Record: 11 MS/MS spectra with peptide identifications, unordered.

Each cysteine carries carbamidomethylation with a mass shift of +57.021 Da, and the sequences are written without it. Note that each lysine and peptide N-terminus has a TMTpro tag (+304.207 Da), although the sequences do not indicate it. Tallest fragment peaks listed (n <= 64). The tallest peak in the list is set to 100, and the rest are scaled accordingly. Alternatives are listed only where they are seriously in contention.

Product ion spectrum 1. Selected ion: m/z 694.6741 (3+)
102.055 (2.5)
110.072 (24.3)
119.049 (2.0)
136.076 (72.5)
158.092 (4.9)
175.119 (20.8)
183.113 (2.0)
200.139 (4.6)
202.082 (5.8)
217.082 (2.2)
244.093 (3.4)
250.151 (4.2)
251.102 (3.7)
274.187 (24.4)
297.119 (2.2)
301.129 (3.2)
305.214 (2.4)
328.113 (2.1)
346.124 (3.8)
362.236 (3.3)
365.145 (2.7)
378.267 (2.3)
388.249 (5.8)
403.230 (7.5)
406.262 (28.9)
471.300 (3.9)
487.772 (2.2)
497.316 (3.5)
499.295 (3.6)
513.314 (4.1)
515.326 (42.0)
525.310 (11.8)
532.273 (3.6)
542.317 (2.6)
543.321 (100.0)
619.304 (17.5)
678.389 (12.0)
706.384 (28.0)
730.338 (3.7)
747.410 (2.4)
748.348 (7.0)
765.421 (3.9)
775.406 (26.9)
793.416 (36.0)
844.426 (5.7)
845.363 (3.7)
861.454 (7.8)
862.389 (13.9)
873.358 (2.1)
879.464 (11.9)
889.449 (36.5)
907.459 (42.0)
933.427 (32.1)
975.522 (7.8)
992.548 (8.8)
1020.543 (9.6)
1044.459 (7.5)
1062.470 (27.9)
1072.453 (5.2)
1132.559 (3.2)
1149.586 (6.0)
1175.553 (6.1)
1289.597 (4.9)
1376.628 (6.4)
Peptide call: THYSNIEANESEEVR (prob. 0.99)
Intensity explained: 91%
Peaks accounted for:
- Imm-E, 102.06
- Imm-H, 110.07
- Imm-Y, 136.08
- y1-NH3, 158.09
- y1, 175.12
- int. SN, 202.08
- int. ES, 217.08
- int. NE, 244.09
- int. YS, 251.10
- y2, 274.19
- int. HY, 301.13
- tag ion, 305.21
- int. ESE-H2O, 328.11
- int. ESE, 346.12
- int. YSN, 365.15
- a1, 378.27
- y3, 403.23
- b1, 406.26
- a2, 515.33
- b2-H2O, 525.31
- y4, 532.27
- b2, 543.32
- y5, 619.30
- a3, 678.39
- b3, 706.38
- y6-H2O, 730.34
- y6, 748.35
- a4, 765.42
- b4-H2O, 775.41
- b4, 793.42
- y7-NH3, 845.36
- y7, 862.39
- a5, 879.46
- b5-H2O, 889.45
- b5, 907.46
- y8, 933.43
- a6, 992.55
- b6, 1020.54
- y9-H2O, 1044.46
- y9, 1062.47
- b7-NH3, 1132.56
- b7, 1149.59
- y10, 1175.55
- y11, 1289.60
- y12, 1376.63

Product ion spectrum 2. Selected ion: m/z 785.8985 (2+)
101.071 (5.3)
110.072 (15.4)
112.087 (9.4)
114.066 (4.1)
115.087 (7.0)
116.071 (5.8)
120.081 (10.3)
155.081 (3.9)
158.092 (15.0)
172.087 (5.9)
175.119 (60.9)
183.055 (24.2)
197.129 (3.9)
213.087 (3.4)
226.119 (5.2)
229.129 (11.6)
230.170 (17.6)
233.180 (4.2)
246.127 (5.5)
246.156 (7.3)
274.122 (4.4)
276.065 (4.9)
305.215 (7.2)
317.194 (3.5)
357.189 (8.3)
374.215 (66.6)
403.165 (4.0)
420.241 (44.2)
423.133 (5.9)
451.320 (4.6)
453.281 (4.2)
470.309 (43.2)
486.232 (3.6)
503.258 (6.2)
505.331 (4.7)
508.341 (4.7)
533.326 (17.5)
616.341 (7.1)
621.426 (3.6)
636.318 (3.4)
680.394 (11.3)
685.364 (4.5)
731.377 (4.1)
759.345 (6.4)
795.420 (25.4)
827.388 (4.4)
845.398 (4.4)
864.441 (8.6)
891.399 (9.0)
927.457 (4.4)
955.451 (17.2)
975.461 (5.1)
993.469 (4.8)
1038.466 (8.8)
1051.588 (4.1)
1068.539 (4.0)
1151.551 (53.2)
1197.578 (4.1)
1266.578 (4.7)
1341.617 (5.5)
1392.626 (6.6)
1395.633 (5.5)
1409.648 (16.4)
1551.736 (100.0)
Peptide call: DIFDCLEGAAR (prob. 0.99)
Intensity explained: 56%
Peaks accounted for:
- Imm-R-NH3, 112.09
- Imm-F, 120.08
- y1-NH3, 158.09
- y1, 175.12
- y2-NH3, 229.13
- int. CL-CO, 246.13
- y2, 246.16
- int. CL, 274.12
- int. DC, 276.07
- tag ion, 305.22
- y3, 317.19
- y4-NH3, 357.19
- y4, 374.22
- int. CLE, 403.17
- b1, 420.24
- int. FDC, 423.13
- y5-NH3, 486.23
- y5, 503.26
- a2, 505.33
- b2, 533.33
- y6, 616.34
- b3, 680.39
- y7-NH3, 759.35
- b4, 795.42
- y8, 891.40
- a5, 927.46
- b5, 955.45
- y9, 1038.47
- b6, 1068.54
- y10, 1151.55
- b7, 1197.58

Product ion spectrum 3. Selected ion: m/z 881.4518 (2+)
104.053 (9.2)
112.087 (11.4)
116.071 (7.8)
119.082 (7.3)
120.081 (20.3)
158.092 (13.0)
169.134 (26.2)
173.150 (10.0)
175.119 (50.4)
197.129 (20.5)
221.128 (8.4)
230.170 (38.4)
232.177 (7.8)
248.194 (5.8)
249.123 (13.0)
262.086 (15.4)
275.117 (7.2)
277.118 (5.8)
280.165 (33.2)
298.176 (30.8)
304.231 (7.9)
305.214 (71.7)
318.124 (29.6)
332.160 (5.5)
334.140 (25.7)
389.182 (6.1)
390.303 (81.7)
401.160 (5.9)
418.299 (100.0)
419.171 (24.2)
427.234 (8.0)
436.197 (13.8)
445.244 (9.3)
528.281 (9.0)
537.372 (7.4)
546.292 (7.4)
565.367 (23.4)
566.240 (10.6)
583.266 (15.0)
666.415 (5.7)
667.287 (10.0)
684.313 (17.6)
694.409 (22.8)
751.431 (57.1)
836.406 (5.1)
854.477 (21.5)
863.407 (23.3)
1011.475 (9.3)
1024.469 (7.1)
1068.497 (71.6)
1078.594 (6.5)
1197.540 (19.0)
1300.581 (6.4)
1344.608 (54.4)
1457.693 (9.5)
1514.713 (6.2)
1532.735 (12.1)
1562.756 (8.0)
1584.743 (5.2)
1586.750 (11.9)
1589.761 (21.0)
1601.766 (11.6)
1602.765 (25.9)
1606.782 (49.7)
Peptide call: IFEGMPVTFTCR (prob. 0.99)
Intensity explained: 75%
Peaks accounted for:
- Imm-M, 104.05
- Imm-R-NH3, 112.09
- Imm-F, 120.08
- y1-NH3, 158.09
- int. PV-CO, 169.13
- y1, 175.12
- int. PV, 197.13
- int. TF-CO, 221.13
- int. TF, 249.12
- int. TC, 262.09
- int. FE, 277.12
- int. PVT-H2O, 280.17
- int. PVT, 298.18
- tag ion, 305.21
- y2-NH3, 318.12
- int. FEG, 334.14
- a1, 390.30
- b1, 418.30
- y3-NH3, 419.17
- y3, 436.20
- int. PVTF, 445.24
- a2, 537.37
- int. PVTFT, 546.29
- b2, 565.37
- y4-NH3, 566.24
- y4, 583.27
- a3, 666.42
- y5-NH3, 667.29
- y5, 684.31
- b3, 694.41
- b4, 751.43
- y7-NH3, 863.41
- y8, 1011.48
- y9, 1068.50
- b7, 1078.59
- y10, 1197.54
- y11, 1344.61

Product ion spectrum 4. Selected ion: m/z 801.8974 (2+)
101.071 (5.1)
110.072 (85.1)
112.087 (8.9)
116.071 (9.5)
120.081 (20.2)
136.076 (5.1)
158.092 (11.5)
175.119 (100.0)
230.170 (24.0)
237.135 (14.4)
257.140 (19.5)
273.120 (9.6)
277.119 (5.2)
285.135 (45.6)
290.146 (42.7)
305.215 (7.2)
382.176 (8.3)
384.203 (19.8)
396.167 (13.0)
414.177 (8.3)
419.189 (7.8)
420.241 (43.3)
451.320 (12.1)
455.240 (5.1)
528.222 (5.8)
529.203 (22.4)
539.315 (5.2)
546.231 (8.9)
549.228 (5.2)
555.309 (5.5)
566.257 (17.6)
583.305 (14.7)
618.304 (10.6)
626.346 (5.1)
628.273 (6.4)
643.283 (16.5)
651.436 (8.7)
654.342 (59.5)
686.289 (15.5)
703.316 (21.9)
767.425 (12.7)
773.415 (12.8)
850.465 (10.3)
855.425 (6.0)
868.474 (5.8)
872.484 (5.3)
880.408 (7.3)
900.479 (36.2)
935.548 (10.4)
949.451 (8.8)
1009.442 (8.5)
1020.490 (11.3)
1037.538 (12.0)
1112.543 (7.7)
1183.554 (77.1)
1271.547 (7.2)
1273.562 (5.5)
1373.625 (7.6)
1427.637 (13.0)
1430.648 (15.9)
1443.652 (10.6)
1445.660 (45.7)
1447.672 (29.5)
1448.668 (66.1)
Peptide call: DYAFVHFEDR (prob. 0.99)
Intensity explained: 67%
Peaks accounted for:
- Imm-H, 110.07
- Imm-R-NH3, 112.09
- Imm-F, 120.08
- Imm-Y, 136.08
- y1-NH3, 158.09
- y1, 175.12
- int. VH, 237.14
- int. HF-CO, 257.14
- y2-NH3, 273.12
- int. FE, 277.12
- int. HF, 285.14
- y2, 290.15
- tag ion, 305.22
- int. YAF, 382.18
- int. FVH, 384.20
- int. HFE-H2O, 396.17
- int. HFE, 414.18
- y3, 419.19
- b1, 420.24
- int. AFVH, 455.24
- int. HFED, 529.20
- y4-NH3, 549.23
- a2, 555.31
- y4, 566.26
- b2, 583.31
- a3, 626.35
- b3, 654.34
- y5-NH3, 686.29
- y5, 703.32
- a5, 872.48
- b5, 900.48
- y7, 949.45
- y8, 1020.49
- b6, 1037.54
- y9, 1183.55

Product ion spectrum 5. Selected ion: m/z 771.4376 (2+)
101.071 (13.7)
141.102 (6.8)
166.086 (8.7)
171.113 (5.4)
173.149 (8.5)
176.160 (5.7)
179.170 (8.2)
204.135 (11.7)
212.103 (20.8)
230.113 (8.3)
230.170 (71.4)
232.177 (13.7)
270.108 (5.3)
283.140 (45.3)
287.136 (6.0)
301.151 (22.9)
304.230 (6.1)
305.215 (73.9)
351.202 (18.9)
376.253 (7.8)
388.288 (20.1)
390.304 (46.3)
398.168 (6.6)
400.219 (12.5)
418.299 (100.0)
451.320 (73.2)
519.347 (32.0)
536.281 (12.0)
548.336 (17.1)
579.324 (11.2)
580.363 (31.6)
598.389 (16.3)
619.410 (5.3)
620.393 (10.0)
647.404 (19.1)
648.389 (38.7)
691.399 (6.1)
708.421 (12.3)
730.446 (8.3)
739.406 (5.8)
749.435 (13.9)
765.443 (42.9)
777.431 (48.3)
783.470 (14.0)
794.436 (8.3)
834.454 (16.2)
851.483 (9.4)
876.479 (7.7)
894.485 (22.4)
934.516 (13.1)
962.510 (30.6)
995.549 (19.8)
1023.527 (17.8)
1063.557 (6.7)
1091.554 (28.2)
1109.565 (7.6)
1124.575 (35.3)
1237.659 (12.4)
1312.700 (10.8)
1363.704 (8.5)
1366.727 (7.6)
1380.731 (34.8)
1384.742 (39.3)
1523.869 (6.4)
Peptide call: LTEEGQEK (prob. 0.99)
Intensity explained: 55%
Peaks accounted for:
- Imm-Q, 101.07
- tag ion, 305.22
- a1, 390.30
- b1, 418.30
- y1, 451.32
- b2, 519.35
- y2, 580.36
- a3, 620.39
- b3, 648.39
- y3-NH3, 691.40
- y3, 708.42
- a4, 749.44
- y4, 765.44
- b4, 777.43
- b5, 834.45
- y5-H2O, 876.48
- y5, 894.49
- a6, 934.52
- b6, 962.51
- y6, 1023.53
- a7, 1063.56
- b7, 1091.55
- y7, 1124.58

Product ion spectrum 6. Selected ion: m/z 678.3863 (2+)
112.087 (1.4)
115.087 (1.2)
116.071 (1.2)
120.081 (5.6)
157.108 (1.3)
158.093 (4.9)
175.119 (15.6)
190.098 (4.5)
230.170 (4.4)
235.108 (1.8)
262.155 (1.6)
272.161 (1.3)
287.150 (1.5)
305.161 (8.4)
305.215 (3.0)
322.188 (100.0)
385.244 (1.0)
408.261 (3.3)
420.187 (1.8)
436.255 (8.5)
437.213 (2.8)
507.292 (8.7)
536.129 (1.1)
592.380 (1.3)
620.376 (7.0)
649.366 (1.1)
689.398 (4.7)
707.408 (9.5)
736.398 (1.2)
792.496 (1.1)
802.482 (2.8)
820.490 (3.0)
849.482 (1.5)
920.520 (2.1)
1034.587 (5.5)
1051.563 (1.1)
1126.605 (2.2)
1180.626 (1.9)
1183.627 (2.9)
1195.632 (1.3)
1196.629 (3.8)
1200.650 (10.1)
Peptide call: MALSIVDFR (prob. 0.99)
Intensity explained: 84%
Peaks accounted for:
- Imm-R-NH3, 112.09
- Imm-F, 120.08
- y1-H2O, 157.11
- y1-NH3, 158.09
- y1, 175.12
- int. ALS, 272.16
- y2-NH3, 305.16
- tag ion, 305.22
- y2, 322.19
- int. ALSI, 385.24
- a1, 408.26
- y3-NH3, 420.19
- b1, 436.26
- y3, 437.21
- b2, 507.29
- a3, 592.38
- b3, 620.38
- y5, 649.37
- b4-H2O, 689.40
- b4, 707.41
- y6, 736.40
- a5, 792.50
- b5-H2O, 802.48
- b5, 820.49
- y7, 849.48
- y8, 920.52
- b7, 1034.59

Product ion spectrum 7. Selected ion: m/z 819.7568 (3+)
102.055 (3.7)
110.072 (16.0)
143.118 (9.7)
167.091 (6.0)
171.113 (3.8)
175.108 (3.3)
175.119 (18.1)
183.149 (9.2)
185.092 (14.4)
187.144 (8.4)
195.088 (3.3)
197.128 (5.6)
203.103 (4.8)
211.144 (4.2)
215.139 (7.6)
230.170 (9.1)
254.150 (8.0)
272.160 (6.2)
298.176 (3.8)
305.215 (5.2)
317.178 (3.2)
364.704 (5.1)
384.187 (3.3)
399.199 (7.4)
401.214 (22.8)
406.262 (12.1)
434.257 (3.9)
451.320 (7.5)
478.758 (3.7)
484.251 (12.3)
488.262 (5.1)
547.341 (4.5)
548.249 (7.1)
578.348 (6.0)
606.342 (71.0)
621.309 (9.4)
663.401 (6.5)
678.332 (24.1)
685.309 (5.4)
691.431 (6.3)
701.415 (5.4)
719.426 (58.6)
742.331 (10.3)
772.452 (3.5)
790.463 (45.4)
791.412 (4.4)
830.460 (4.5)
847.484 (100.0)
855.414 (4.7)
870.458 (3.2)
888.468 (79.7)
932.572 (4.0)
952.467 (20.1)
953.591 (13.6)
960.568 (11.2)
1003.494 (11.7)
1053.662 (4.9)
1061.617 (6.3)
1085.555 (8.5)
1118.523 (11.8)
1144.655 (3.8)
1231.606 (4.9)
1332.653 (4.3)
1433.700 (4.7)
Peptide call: TAELAGITTLDDPLGHM(+15.99)PER (prob. 0.99)
Intensity explained: 88%
Peaks accounted for:
- Imm-E, 102.06
- Imm-H, 110.07
- int. GI-CO, 143.12
- int. GH-CO, 167.09
- int. GI, 171.11
- int. TT-CO, 175.11
- y1, 175.12
- int. PL-CO, 183.15
- int. TT-H2O, 185.09
- int. IT-CO, 187.14
- int. GH, 195.09
- int. IT-H2O, 197.13
- int. TT, 203.10
- int. PL, 211.14
- int. IT, 215.14
- int. GIT-H2O, 254.15
- int. GIT, 272.16
- tag ion, 305.22
- y3-NH3, 384.19
- y3, 401.21
- b1, 406.26
- y4-CH4SO, 484.25
- y4, 548.25
- a3, 578.35
- b3, 606.34
- y5-CH4SO, 621.31
- y6-CH4SO, 678.33
- y5, 685.31
- a4, 691.43
- b4-H2O, 701.42
- b4, 719.43
- y6, 742.33
- b5-H2O, 772.45
- b5, 790.46
- y7-CH4SO, 791.41
- b6, 847.48
- y7, 855.41
- y8-CH4SO, 888.47
- a7, 932.57
- y8, 952.47
- b7, 960.57
- y9-CH4SO, 1003.49
- b8, 1061.62
- y10-CH4SO, 1118.52
- b9-H2O, 1144.66
- y11-CH4SO, 1231.61
- y12-CH4SO, 1332.65
- y13-CH4SO, 1433.70

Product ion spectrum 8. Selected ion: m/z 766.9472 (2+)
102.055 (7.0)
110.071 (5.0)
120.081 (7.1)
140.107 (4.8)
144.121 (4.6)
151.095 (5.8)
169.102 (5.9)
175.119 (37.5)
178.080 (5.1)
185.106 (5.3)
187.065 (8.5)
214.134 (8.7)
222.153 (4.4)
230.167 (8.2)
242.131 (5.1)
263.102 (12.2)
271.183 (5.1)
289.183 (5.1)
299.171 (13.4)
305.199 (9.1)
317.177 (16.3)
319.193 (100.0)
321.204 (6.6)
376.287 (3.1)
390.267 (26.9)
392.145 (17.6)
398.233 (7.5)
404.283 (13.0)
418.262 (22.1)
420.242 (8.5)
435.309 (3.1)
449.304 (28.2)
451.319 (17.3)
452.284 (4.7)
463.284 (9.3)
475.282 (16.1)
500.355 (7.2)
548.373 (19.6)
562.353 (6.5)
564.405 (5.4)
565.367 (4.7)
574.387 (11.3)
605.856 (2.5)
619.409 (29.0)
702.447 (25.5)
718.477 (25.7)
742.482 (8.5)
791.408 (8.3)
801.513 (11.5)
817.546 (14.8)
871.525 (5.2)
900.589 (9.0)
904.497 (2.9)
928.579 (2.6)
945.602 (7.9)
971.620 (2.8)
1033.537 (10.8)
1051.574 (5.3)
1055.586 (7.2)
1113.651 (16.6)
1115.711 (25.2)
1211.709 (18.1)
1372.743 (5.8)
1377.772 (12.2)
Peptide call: DLEELEVILR (prob. 0.90)
Intensity explained: 14%
Peaks accounted for:
- Imm-E, 102.06
- y1, 175.12
- b1, 420.24
- y4, 500.36
- y6, 742.48
- b4, 791.41
- y7, 871.53
- b5, 904.50
- b6, 1033.54
- y9, 1113.65

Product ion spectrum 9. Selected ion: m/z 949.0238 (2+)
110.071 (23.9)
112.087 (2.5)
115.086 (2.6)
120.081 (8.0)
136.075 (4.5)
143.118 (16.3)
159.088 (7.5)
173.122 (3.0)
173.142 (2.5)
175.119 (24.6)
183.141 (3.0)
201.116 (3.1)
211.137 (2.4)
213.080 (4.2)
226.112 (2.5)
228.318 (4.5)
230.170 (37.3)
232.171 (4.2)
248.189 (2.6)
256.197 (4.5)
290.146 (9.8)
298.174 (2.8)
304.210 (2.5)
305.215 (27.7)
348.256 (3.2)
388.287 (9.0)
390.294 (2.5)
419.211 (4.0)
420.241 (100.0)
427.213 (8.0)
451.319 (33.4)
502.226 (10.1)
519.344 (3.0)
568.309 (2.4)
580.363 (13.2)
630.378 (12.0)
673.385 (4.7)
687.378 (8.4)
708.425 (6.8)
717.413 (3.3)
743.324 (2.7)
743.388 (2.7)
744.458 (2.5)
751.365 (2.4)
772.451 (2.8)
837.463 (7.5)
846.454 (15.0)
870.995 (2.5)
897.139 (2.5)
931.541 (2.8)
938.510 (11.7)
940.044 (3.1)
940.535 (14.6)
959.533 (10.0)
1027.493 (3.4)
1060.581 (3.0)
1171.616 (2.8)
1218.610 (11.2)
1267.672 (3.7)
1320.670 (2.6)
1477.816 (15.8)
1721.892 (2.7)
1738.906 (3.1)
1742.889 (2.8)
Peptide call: DPLSEITEQEK (prob. 0.99)
Intensity explained: 48%
Peaks accounted for:
- int. PLS, 298.17
- tag ion, 305.22
- b1, 420.24
- y1, 451.32
- y2, 580.36
- b3, 630.38
- y3, 708.43
- b4, 717.41
- y4, 837.46
- b5, 846.45
- a6, 931.54
- y5, 938.51
- b6, 959.53
- b7, 1060.58
- b8-H2O, 1171.62
- y8, 1267.67
- y10, 1477.82

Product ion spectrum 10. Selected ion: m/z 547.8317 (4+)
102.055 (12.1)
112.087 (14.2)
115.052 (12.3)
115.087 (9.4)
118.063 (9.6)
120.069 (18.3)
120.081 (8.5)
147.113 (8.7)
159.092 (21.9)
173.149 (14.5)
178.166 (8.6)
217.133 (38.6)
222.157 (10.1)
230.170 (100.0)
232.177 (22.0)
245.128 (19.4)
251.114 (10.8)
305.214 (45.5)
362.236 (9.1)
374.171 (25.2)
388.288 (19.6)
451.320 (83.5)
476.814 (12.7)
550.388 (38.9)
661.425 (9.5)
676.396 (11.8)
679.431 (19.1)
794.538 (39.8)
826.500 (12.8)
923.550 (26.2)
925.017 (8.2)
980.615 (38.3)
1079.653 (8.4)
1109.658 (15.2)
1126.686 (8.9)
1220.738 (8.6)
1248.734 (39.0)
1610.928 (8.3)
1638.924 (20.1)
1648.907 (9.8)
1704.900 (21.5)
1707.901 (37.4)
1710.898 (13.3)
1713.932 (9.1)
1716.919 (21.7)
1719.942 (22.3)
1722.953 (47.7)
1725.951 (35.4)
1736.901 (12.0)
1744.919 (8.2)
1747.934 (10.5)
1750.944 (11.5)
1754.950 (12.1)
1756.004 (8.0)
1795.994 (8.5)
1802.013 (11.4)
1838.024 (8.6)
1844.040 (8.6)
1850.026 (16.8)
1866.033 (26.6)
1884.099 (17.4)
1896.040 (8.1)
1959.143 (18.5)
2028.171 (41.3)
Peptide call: GKWERPFEVK (prob. 0.99)
Intensity explained: 38%
Peaks accounted for:
- Imm-E, 102.06
- Imm-R-NH3, 112.09
- Imm-F, 120.08
- Imm-W, 159.09
- tag ion, 305.21
- b1, 362.24
- int. PFE, 374.17
- y1, 451.32
- y2, 550.39
- y3-H2O, 661.43
- y3, 679.43
- b2, 794.54
- y4, 826.50
- y5, 923.55
- b3, 980.62
- y6, 1079.65
- b4, 1109.66
- b5-NH3, 1248.73
- a8, 1610.93
- b8, 1638.92

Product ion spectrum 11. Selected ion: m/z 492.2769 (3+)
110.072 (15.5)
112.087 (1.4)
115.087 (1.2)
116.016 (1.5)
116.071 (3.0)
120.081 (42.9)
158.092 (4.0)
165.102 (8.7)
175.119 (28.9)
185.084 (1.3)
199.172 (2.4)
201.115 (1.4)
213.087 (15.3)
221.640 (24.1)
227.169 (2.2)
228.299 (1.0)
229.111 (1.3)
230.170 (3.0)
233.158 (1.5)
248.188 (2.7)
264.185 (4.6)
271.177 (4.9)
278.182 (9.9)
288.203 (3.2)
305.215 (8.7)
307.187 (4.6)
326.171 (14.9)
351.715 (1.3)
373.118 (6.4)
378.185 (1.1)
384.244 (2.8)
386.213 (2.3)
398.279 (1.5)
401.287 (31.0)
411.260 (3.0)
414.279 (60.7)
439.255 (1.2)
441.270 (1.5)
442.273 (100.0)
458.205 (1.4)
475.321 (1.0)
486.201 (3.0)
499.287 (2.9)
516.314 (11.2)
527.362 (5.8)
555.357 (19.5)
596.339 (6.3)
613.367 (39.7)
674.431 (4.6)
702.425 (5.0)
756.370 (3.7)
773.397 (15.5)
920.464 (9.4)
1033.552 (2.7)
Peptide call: HLFCPDLLR (prob. 0.99)
Intensity explained: 91%
Peaks accounted for:
- Imm-H, 110.07
- Imm-R-NH3, 112.09
- Imm-F, 120.08
- y1-NH3, 158.09
- y1, 175.12
- int. PD, 213.09
- b1^2+, 221.64
- y2-NH3, 271.18
- b2^2+, 278.18
- y2, 288.20
- tag ion, 305.22
- y5^2+, 307.19
- int. PDL, 326.17
- b3^2+, 351.72
- int. CPD, 373.12
- y3, 401.29
- a1, 414.28
- int. PDLL, 439.26
- b1, 442.27
- int. CPDL, 486.20
- y4-NH3, 499.29
- y4, 516.31
- a2, 527.36
- b2, 555.36
- y5-NH3, 596.34
- y5, 613.37
- a3, 674.43
- b3, 702.43
- y6-NH3, 756.37
- y6, 773.40
- y7, 920.46
- y8, 1033.55

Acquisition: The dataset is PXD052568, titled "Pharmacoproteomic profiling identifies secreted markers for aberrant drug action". The sample originates from Homo sapiens. The study profiled the effects of 46 drugs and 8 tool compounds with different levels of liver-injury concern on the secretome of HepaRG hepatocyte-like cells, using TMT-based proteomics. Intracellular thermal proteome profiling was used to link dysregulated mechanisms to extracellular markers. Secretome or cell samples prepared by SP3 with trypsin/LysC digestion, TMT or TMTpro labelling, and high-pH reversed-phase fractionation. Nano-LC C18 (50 cm) separation, data-dependent HCD on Q Exactive or Orbitrap Fusion Lumos. For digestion, trypsin was used.